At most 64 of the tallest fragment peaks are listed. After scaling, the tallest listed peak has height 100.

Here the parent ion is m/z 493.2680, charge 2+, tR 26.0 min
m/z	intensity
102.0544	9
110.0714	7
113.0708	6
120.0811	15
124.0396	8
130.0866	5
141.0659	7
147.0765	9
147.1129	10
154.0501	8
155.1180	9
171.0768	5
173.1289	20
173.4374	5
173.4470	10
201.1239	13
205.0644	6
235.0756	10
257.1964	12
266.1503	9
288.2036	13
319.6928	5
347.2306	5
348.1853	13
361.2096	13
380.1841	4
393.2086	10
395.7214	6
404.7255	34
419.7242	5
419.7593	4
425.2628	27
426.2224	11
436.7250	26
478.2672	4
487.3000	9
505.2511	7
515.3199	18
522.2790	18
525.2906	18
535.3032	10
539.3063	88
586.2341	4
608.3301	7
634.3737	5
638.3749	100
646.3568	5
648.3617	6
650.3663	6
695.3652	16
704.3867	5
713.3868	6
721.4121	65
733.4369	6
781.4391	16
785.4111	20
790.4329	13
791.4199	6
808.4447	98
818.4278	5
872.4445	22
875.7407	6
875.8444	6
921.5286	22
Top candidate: LSM(+15.99)VNHRL (very strong, 99%)
Modified residues: oxidation on M3
Formula: C41H72N14O12S
Theoretical neutral mass: 984.5175 Da
Error: +4.0 ppm
Bonds covered: 6 of 7
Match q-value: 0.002
Protein's organism: Homo sapiens
Neutral mass: 984.521 Da
Order not fixed by the main ion series: R7-L8
Annotation: 110.0714 = imm. H, 173.1289 = a2, 201.1239 = b2, 288.2036 = y2, 319.6928 = y5++, 361.2096 = y6-CH4SO++, 393.2086 = y6++, 404.7255 = y7-CH4SO++, 425.2628 = y3, 436.7250 = y7++, 522.2790 = y4-NH3, 539.3063 = y4, 638.3749 = y5, 721.4121 = y6-CH4SO, 785.4111 = y6, 790.4329 = b7-CH4SO, 808.4447 = y7-CH4SO, 872.4445 = y7

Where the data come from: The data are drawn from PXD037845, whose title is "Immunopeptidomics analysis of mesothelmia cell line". The sample under study is from Homo sapiens. Prep note: protease digestion skipped. The mass spectrometer used for acquisition was Orbitrap Fusion.